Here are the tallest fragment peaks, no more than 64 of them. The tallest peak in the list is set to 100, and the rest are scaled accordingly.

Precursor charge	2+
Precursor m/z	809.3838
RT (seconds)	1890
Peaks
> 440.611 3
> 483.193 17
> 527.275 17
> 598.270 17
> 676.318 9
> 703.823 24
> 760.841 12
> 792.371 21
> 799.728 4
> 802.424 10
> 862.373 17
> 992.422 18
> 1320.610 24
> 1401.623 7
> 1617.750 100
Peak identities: 676.318 (y6), 862.373 (y8 +DA), 1320.610 (y13), 527.275 (b6), 1617.750 (p)
Assignment: VPTGATTQDAEVDDAK - 0.90
Mods: none
Bonds covered: 4 of 15
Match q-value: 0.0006
Organism: Escherichia coli
Measured neutral mass: 1616.753 Da

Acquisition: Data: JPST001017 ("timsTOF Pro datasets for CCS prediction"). Organism: Escherichia coli. Recorded for this sample: run type: fraction series; extract: tryptic digest, SCX StageTip fractionation; fraction: SCX fraction 1. Proteolytic enzyme: trypsin. Analysis was carried out on timsTOF Pro.